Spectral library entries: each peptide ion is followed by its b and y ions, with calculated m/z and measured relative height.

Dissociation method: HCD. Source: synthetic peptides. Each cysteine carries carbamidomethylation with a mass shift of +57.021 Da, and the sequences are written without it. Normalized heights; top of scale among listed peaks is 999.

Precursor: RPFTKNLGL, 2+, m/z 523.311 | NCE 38
```
132.102 / 229 [y1]
189.123 / 359 [y2]
254.161 / 204 [b2]
302.207 / 75 [y3]
315.690 / 61 [b5(2+)]
372.711 / 624 [b6(2+)]
401.230 / 262 [b3]
416.250 / 27 [y4]
429.253 / 275 [b7(2+)]
445.261 / 14 [y8(2+)]
457.764 / 107 [b8(2+)]
502.277 / 521 [b4]
544.345 / 30 [y5]
630.372 / 999 [b5]
645.393 / 19 [y6]
744.415 / 645 [b6]
792.461 / 13 [y7]
857.499 / 52 [b7]
889.514 / 24 [y8]
914.521 / 65 [b8]
```

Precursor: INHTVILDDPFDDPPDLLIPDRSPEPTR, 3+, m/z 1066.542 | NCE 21
```
175.119 / 63 [y1]
228.134 / 39 [b2]
365.193 / 67 [b3]
527.767 / 67 [y9(2+)]
565.309 / 123 [b5]
584.309 / 37 [y10(2+)]
678.393 / 126 [b6]
697.394 / 57 [y12(2+)]
791.477 / 84 [b7]
851.960 / 999 [y15(2+)]
909.473 / 125 [y16(2+)]
957.475 / 38 [y8]
1021.531 / 118 [b9]
1054.528 / 155 [y9]
1089.047 / 268 [y19(2+)]
1146.561 / 120 [y20(2+)]
1204.074 / 62 [y21(2+)]
1260.616 / 156 [y22(2+)]
1317.158 / 206 [y23(2+)]
1366.693 / 108 [y24(2+)]
1417.216 / 46 [y25(2+)]
1495.706 / 186 [b13]
```

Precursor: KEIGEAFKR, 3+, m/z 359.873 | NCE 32
```
175.119 / 676 [y1]
225.645 / 79 [y3(2+)]
258.145 / 31 [b2]
261.163 / 121 [y4(2+)]
303.214 / 407 [y2]
354.195 / 228 [y6(2+)]
371.229 / 31 [b3]
410.737 / 80 [y7(2+)]
428.250 / 59 [b4]
450.282 / 495 [y3]
475.259 / 22 [y8(2+)]
521.319 / 509 [y4]
557.293 / 35 [b5]
650.362 / 124 [y5]
707.383 / 999 [y6]
820.468 / 26 [y7]
```

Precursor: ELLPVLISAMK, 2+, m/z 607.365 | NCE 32
```
147.113 / 56 [y1]
243.134 / 635 [b2]
278.153 / 27 [y2]
349.190 / 26 [y3]
356.218 / 43 [b3]
429.760 / 576 [y8(2+)]
436.222 / 162 [y4]
486.302 / 65 [y9(2+)]
549.307 / 136 [y5]
662.391 / 307 [y6]
761.459 / 125 [y7]
858.512 / 999 [y8]
971.596 / 114 [y9]
```

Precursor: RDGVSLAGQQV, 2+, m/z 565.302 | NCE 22
```
118.086 / 30 [y1]
246.145 / 544 [y2]
272.135 / 18 [b2]
314.674 / 11 [b6(2+)]
329.157 / 6 [b3]
350.193 / 128 [b7(2+)]
374.203 / 43 [y3]
378.704 / 118 [b8(2+)]
428.225 / 218 [b4]
431.225 / 189 [y4]
442.733 / 379 [b9(2+)]
502.262 / 177 [y5]
506.762 / 999 [b10(2+)]
515.257 / 99 [b5]
615.346 / 41 [y6]
628.341 / 445 [b6]
699.378 / 782 [b7]
702.378 / 73 [y7]
756.400 / 179 [b8]
801.446 / 3 [y8]
858.468 / 4 [y9]
884.458 / 620 [b9]
1012.517 / 64 [b10]
```

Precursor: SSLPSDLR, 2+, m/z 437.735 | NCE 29
```
175.071 / 72 [b2]
175.119 / 31 [y1]
288.203 / 328 [y2]
294.161 / 394 [y5(2+)]
350.703 / 48 [y6(2+)]
385.208 / 8 [b4]
403.230 / 23 [y3]
472.240 / 2 [b5]
490.262 / 96 [y4]
587.315 / 999 [y5]
700.399 / 73 [y6]
787.431 / 9 [y7]
```

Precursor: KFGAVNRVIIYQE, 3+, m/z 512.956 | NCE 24
```
148.060 / 339 [y1]
276.119 / 67 [y2]
276.171 / 7 [b2]
387.224 / 14 [b7(2+)]
404.229 / 3 [b4]
436.759 / 43 [b8(2+)]
439.182 / 42 [y3]
493.301 / 354 [b9(2+)]
503.298 / 3 [b5]
549.843 / 999 [b10(2+)]
552.266 / 10 [y4]
631.374 / 722 [b11(2+)]
695.404 / 401 [b12(2+)]
985.594 / 12 [b9]
1098.678 / 11 [b10]
1133.631 / 6 [y9]
1261.742 / 7 [b11]
```

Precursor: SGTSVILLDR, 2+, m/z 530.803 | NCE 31
```
145.061 / 49 [b2]
175.119 / 127 [y1]
246.108 / 89 [b3]
290.146 / 95 [y2]
315.203 / 8 [y5(2+)]
333.140 / 21 [b4]
403.230 / 203 [y3]
432.209 / 40 [b5]
458.777 / 5 [y8(2+)]
516.314 / 458 [y4]
545.293 / 25 [b6]
629.398 / 999 [y5]
658.377 / 5 [b7]
728.466 / 300 [y6]
815.499 / 324 [y7]
916.546 / 42 [y8]
973.568 / 8 [y9]
```

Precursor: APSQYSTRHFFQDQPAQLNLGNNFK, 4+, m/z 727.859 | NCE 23
```
147.113 / 17 [y1]
169.097 / 31 [b2]
294.181 / 19 [y2]
346.690 / 13 [y6(2+)]
403.711 / 22 [y7(2+)]
408.224 / 18 [y3]
460.253 / 31 [y8(2+)]
522.267 / 26 [y4]
522.576 / 18 [b13(3+)]
524.283 / 45 [y9(2+)]
565.262 / 202 [b14(3+)]
579.289 / 365 [y5]
588.283 / 20 [b10(2+)]
597.613 / 64 [b15(3+)]
608.328 / 80 [y11(2+)]
621.292 / 88 [b16(3+)]
661.817 / 18 [b11(2+)]
663.978 / 105 [b17(3+)]
692.373 / 193 [y6]
701.673 / 47 [b18(3+)]
725.368 / 11 [y18(3+)]
725.847 / 28 [b12(2+)]
739.687 / 36 [b19(3+)]
777.382 / 107 [b20(3+)]
783.360 / 125 [b13(2+)]
806.416 / 363 [y7]
834.403 / 29 [b22(3+)]
847.390 / 999 [b14(2+)]
895.916 / 23 [b15(2+)]
919.500 / 192 [y8]
931.434 / 260 [b16(2+)]
940.968 / 11 [y16(2+)]
995.464 / 314 [b17(2+)]
1047.558 / 138 [y9]
1052.006 / 57 [b18(2+)]
1109.027 / 49 [b19(2+)]
1118.595 / 11 [y10]
1215.648 / 13 [y11]
```

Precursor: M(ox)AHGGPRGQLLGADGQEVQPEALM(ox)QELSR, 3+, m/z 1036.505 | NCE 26
```
175.119 / 48 [y1]
219.080 / 14 [b2]
262.151 / 79 [y2]
356.139 / 109 [b3]
375.235 / 68 [y3]
413.160 / 30 [b4]
454.711 / 30 [b9(2+)]
470.182 / 33 [b5]
504.278 / 46 [y4]
511.253 / 69 [b10(2+)]
567.795 / 99 [b11(2+)]
595.298 / 359 [y10(2+)]
596.306 / 157 [b12(2+)]
631.825 / 76 [b13(2+)]
632.336 / 125 [y5]
659.327 / 42 [y11(2+)]
689.338 / 280 [b14(2+)]
717.849 / 54 [b15(2+)]
773.383 / 28 [y13(2+)]
779.372 / 109 [y6]
781.878 / 199 [b16(2+)]
837.412 / 48 [y14(2+)]
846.400 / 570 [b17(2+)]
892.456 / 81 [y7]
895.934 / 513 [b18(2+)]
908.416 / 26 [b9]
959.963 / 759 [b19(2+)]
963.493 / 117 [y8]
1021.500 / 52 [b10]
1073.011 / 36 [b21(2+)]
1092.535 / 58 [y9]
1108.529 / 27 [b22(2+)]
1134.584 / 85 [b11]
1165.071 / 15 [b23(2+)]
1189.588 / 999 [y10]
1191.605 / 292 [b12]
1238.589 / 18 [b24(2+)]
1262.642 / 45 [b13]
1302.618 / 22 [b25(2+)]
1317.647 / 281 [y11]
1319.666 / 98 [y24(2+)]
1376.688 / 18 [y26(2+)]
1377.669 / 115 [b14]
1416.715 / 108 [y12]
1545.758 / 33 [y13]
1691.792 / 16 [b17]
1730.838 / 17 [y15]
1790.860 / 19 [b18]
1918.919 / 23 [b19]
```

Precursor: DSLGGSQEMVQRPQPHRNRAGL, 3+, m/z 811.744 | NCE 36
```
203.066 / 501 [b2]
316.150 / 53 [b3]
343.706 / 41 [y6(2+)]
373.172 / 78 [b4]
416.262 / 65 [y4]
430.193 / 50 [b5]
460.762 / 73 [y8(2+)]
530.305 / 118 [y5]
573.318 / 307 [y10(2+)]
651.369 / 111 [y11(2+)]
715.398 / 57 [y12(2+)]
764.932 / 109 [y13(2+)]
830.452 / 285 [y14(2+)]
894.974 / 237 [y15(2+)]
959.003 / 164 [y16(2+)]
1002.519 / 231 [y17(2+)]
1031.030 / 318 [y18(2+)]
1059.540 / 999 [y19(2+)]
1116.082 / 149 [y20(2+)]
1145.629 / 44 [y10]
```